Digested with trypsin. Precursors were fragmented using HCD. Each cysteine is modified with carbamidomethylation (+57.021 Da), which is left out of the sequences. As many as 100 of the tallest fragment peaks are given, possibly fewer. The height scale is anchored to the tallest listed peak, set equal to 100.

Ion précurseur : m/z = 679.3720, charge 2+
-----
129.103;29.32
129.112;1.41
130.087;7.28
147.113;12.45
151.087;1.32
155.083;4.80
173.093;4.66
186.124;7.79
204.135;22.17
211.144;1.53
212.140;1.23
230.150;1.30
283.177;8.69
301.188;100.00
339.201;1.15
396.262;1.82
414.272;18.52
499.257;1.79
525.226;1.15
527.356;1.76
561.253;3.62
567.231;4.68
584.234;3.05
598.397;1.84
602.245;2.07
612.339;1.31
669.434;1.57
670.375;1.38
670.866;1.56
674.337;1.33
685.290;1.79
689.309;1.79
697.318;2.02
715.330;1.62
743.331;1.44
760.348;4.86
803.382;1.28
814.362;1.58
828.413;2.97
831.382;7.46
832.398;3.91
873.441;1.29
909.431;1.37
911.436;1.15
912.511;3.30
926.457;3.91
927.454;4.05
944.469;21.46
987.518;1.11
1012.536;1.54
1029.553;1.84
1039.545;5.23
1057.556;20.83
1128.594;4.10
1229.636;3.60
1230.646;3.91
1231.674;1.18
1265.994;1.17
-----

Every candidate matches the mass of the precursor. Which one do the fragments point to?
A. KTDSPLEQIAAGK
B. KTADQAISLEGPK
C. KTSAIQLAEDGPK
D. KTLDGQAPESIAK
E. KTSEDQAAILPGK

Which one? E, KTSEDQAAILPGK.

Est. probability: 0.99
Peaks accounted for:
- 301.188: y_3
- 129.103: y_1-H2O
- 204.135: y_2
- 944.469: b_9
- 1057.556: b_10
- 414.272: y_4
- 147.113: y_1
- 283.177: y_3-H2O
- 186.124: y_2-H2O
- 831.382: b_8
- 130.087: y_1-NH3
- 1039.545: b_10-H2O
- 760.348: b_7
- 155.083: int. PG
- 1128.594: y_11
- 927.454: b_9-NH3
- 926.457: b_9-H2O
- 1230.646: y_12 iso1
- 561.253: b_5
- 1229.636: y_12
- 912.511: y_9
- 598.397: y_6
- 396.262: y_4-H2O
- 689.309: b_6
- 527.356: y_5
- 814.362: b_8-NH3
- 669.434: y_7
- 670.866: prec-NH3 2+
- 211.144: int. LP
- 743.331: b_7-NH3
- 230.150: b_2
- 212.140: b_2-H2O